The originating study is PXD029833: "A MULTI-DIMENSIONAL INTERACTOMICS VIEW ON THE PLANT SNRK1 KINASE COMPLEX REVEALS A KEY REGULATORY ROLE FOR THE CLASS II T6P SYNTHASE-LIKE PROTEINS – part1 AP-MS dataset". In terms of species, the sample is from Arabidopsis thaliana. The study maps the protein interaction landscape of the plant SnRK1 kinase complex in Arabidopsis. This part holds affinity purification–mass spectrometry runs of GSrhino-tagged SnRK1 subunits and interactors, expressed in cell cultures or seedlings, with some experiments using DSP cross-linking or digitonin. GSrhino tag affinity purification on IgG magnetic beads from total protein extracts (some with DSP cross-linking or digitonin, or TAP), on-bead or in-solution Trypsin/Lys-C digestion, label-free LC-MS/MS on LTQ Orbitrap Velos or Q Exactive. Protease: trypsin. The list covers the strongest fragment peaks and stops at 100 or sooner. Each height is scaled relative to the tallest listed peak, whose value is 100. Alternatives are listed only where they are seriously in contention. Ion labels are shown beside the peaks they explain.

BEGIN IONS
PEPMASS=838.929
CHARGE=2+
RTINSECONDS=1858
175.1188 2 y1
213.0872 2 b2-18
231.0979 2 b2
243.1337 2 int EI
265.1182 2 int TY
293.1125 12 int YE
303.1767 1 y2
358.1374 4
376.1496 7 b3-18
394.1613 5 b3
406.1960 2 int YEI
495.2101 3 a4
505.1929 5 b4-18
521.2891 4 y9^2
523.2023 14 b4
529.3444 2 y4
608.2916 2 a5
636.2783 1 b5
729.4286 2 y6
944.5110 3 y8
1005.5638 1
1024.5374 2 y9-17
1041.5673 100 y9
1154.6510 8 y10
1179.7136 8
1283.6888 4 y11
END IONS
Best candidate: ETYEIPSQAELIQR - 99%
Modified residues: none; Elemental formula: C73H117N19O26; Calculated mass: 1675.8417 Da; Bond coverage: 9 of 13; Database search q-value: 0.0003; Measured neutral mass: 1675.843 Da; Stretches of unproven order: E1-T2, S7-Q8, A9-E10